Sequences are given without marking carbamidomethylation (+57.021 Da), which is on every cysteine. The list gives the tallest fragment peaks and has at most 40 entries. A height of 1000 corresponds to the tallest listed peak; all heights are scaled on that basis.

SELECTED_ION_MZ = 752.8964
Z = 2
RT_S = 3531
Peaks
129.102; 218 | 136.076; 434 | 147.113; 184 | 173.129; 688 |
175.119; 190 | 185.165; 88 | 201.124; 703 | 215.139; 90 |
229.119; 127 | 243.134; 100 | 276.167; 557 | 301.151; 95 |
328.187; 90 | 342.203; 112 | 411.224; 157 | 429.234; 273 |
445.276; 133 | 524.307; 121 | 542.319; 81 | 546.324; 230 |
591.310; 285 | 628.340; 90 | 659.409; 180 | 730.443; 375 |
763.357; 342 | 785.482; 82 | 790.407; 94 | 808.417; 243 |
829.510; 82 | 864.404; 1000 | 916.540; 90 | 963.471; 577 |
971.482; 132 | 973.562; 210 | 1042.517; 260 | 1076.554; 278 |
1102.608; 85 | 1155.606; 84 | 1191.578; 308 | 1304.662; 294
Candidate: TVLDLVTGDLSDTR, probability 0.99
Formula: C63H109N17O25
Residues whose order the peaks leave open: T1-V2, G8-D9, L10-D12
Peak identities: 175.12 = y1 | 276.17 = y2 | 591.31 = y5 | 763.36 = y7 | 864.40 = y8 | 963.47 = y9 | 1076.55 = y10 | 1191.58 = y11 | 1304.66 = y12 | 201.12 = b2 | 429.23 = b4 | 542.32 = b5 | 411.22 = b4-H2O | 524.31 = b5-H2O | 173.13 = a2 | 229.12 = internal LD | 328.19 = internal VLD | 342.20 = internal LDL
Further peaks fit a co-eluting peptide: LGPDQPTVYALEGSVAITGAAVK (3+, m/z 753.08): 147.11 = y1 | 445.28 = y5 | 546.32 = y6 | 659.41 = y7 | 730.44 = y8 | 808.42 = b8 | 829.51 = y9 | 916.54 = y10 | 971.48 = b9 | 973.56 = y11 | 1042.52 = b10 | 1102.61 = y12 | 1155.61 = b11

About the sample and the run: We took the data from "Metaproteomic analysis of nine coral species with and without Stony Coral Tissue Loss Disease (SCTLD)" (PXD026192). Metaproteomic survey of the coral holobiont in nine reef-building coral species sampled as apparently healthy colonies or colonies with Stony Coral Tissue Loss Disease (SCTLD), to find molecular traits of disease progression shared across species. The runs here cover six species. Protein digestion was performed with trypsin. Acquisition instrument: Orbitrap Fusion Lumos.